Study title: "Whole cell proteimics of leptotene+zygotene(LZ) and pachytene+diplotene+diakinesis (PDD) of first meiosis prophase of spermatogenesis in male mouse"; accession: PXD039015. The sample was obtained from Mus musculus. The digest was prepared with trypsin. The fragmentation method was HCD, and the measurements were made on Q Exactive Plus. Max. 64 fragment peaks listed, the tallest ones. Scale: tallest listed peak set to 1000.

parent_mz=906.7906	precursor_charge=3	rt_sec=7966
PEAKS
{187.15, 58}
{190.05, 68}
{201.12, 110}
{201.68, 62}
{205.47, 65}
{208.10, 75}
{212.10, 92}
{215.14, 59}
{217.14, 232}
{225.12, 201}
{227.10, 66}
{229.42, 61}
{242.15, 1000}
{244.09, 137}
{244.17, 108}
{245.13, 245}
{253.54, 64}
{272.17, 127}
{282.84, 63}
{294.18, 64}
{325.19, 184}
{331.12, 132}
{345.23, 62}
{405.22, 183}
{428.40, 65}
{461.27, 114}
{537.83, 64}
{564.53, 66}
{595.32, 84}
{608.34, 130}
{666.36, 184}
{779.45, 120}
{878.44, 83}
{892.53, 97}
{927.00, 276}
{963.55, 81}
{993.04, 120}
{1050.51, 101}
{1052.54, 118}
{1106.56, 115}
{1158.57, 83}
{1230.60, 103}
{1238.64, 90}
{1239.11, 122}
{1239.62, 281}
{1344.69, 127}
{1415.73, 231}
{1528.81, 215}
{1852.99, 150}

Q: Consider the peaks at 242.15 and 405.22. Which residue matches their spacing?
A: The peaks are 163.07 apart, matching tyrosine (Y) with residue mass 163.06.

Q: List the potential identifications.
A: LQYSQDMPNLLADEHALIASYVAR, probability 99%

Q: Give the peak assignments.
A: {"212.10": "internal PN", "225.12": "b2-17", "242.15": "b2", "244.09": "internal QD", "325.19": "internal PNL", "331.12": "internal SQD", "345.23": "y3", "405.22": "b3", "595.32": "y5", "666.36": "y6", "779.45": "y7", "892.53": "y8", "927.00": "y17^2", "1230.60": "y22-17^2", "1239.11": "y22^2", "1239.62": "y22^2+i", "1344.69": "y12", "1415.73": "y13", "1528.81": "y14", "1852.99": "y17"}

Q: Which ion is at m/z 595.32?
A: The peak at m/z 595.32 comes from y5, that is, the last 5 residues (SYVAR), charge 1+.

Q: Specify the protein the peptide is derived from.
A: Dystrobrevin beta (Dtnb, O70585), residues 361 to 384.

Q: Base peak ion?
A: m/z 242.15 is b2: the first 2 residues (LQ), charge 1+.